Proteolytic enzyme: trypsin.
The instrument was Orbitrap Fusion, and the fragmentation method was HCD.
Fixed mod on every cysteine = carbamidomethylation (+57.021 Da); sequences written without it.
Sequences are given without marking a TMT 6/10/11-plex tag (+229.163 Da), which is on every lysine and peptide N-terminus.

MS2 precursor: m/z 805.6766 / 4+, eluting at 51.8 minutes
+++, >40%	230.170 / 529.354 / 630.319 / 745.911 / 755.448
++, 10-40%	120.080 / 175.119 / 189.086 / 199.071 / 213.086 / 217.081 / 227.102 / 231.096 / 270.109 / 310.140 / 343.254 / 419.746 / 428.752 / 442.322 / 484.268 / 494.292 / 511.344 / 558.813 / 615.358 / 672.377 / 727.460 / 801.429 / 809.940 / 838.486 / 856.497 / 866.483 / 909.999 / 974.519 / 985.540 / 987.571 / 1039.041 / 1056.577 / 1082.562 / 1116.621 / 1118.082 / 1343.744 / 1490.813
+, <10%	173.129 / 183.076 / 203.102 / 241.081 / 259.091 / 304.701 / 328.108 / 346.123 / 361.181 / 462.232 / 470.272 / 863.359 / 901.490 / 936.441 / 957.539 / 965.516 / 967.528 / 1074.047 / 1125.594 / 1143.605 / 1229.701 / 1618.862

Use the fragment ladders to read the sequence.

A neutral mass of 3218.677 Da follows from the precursor at m/z 805.6766 with charge 4+.

Here is the y series, read from the C-terminus and starting from water plus a proton (19.018):
y1 175.119: +156.101 = R
y 361.181: +186.062 = a gap, perhaps W, or A + D, or E + G
y 462.232: +101.051 = T
y 630.319: +168.087 = a gap, perhaps A + P
y 987.571: +357.252 = K(+229.16)
y 1116.621: +129.050 = E
y 1229.701: +113.080 = L/I
y 1343.744: +114.043 = N
y 1490.813: +147.069 = F
y 1618.862: +128.049 = Q
MH+ exceeds the last y ion by 1600.82, corresponding to unidentified residues

b series read N-terminus first; origin at a proton (1.007):
b1 343.254: +342.247 = L/I with the terminal +229.16
b2 442.322: +99.068 = V
b3 529.354: +87.032 = S
b5 755.448: +226.094 = a gap, perhaps E + P
b6 856.497: +101.049 = T
b7 985.540: +129.043 = E
b8 1056.577: +71.037 = A
b9 1143.605: +87.028 = S

b 1143.605 plus y 1618.862 differs from the neutral mass plus two protons by 458.22 = unidentified residues

Reading, N- to C-terminus: LVS<gap 226.094>TEAS<gap 458.22>QFNLEK<gap 168.087>T<gap 186.062>R (unresolved stretches are given as masses). I and L are not distinguished.

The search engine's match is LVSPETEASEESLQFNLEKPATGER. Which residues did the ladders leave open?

PE weighs 226.095, for the gap of 226.094.
EESL weighs 458.201, for the gap of 458.22.
PA weighs 168.090, for the gap of 168.087.
GE weighs 186.064, for the gap of 186.062.
Whole peptide: calculated 3218.671 Da, measured 3218.677.

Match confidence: 99%
Peak labels:
Imm-F: 120.080
y1: 175.119
int. SE-CO: 189.086
int. SE-H2O: 199.071
int. ET-CO: 203.102
int. ET-H2O: 213.086
int. SE: 217.081
int. PE: 227.102
intact tag: 230.170
int. ET: 231.096
int. EE-H2O: 241.081
int. EE: 259.091
b1: 343.254
int. SEE: 346.123
y3: 361.181
b2: 442.322
y4: 462.232
y7^2: 494.292
b3-H2O: 511.344
b3: 529.354
y8^2: 558.813
y9^2: 615.358
y6: 630.319
y10^2: 672.377
y11^2: 745.911
b5: 755.448
y12^2: 809.940
b6-H2O: 838.486
b6: 856.497
y13^2: 866.483
y14-NH3^2: 901.490
y14^2: 909.999
a7: 957.539
y15-H2O^2: 965.516
b7-H2O: 967.528
y15^2: 974.519
b7: 985.540
y7: 987.571
y16^2: 1039.041
b8: 1056.577
y17-NH3^2: 1074.047
y17^2: 1082.562
y8: 1116.621
y18^2: 1118.082
b9-H2O: 1125.594
b9: 1143.605
y9: 1229.701
y10: 1343.744
y11: 1490.813
y12: 1618.862